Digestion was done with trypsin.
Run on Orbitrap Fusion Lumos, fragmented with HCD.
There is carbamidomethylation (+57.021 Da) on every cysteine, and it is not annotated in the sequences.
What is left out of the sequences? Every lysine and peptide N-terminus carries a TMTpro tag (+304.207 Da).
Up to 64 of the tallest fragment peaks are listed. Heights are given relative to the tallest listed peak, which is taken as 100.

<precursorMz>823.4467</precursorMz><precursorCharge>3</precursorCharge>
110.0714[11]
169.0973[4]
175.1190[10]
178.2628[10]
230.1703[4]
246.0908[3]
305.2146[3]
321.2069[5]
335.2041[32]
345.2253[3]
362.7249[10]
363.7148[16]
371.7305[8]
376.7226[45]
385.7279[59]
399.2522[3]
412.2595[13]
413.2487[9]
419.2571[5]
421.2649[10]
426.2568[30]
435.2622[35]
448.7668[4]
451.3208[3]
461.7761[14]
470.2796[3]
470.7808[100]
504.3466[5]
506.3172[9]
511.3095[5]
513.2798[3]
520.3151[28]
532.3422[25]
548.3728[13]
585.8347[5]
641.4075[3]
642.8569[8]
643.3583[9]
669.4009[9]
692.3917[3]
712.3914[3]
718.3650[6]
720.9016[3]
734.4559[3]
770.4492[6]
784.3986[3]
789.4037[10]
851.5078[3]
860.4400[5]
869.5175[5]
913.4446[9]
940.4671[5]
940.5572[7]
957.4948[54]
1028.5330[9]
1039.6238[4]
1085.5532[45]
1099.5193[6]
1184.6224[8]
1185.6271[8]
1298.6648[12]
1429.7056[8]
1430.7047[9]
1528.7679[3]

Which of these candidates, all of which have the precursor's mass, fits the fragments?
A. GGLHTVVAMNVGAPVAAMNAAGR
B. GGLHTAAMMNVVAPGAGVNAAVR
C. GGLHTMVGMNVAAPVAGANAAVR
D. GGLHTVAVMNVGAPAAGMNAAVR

Choice D (GGLHTVAVMNVGAPAAGMNAAVR).

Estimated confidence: 99%
Matched peaks: 470.7808 -> b7++, 385.7279 -> b5++, 957.4948 -> y10+, 376.7226 -> b5-H2O++, 1085.5532 -> y12+, 435.2622 -> b6++, 335.2041 -> b4++, 426.2568 -> b6-H2O++, 520.3151 -> b8++, 532.3422 -> b3+, 461.7761 -> b7-H2O++, 1298.6648 -> y14+, 110.0714 -> H immonium, 175.1190 -> y1+, 789.4037 -> y8+, 1430.7047 -> y15+ iso1, 643.3583 -> b10++ iso1, 1028.5330 -> y11+, 669.4009 -> b4+, 1429.7056 -> y15+, 1185.6271 -> y13+ iso1, 1184.6224 -> y13+, 642.8569 -> b10++, 940.5572 -> b7+, 718.3650 -> y7+, 770.4492 -> b5+, 860.4400 -> y9+, 585.8347 -> b9++, 504.3466 -> a3+, 419.2571 -> b2+, 511.3095 -> b8-H2O++, 940.4671 -> y10-NH3+, 869.5175 -> b6+, 169.0973 -> int(AP), 1039.6238 -> b8+, 641.4075 -> a4+, 720.9016 -> b12++, 345.2253 -> y3+, 246.0908 -> int(MN), 692.3917 -> b11++, 851.5078 -> b6-H2O+, 1528.7679 -> y16+, 712.3914 -> b12-NH3++, 513.2798 -> y5-NH3+, 305.2146 -> intact tag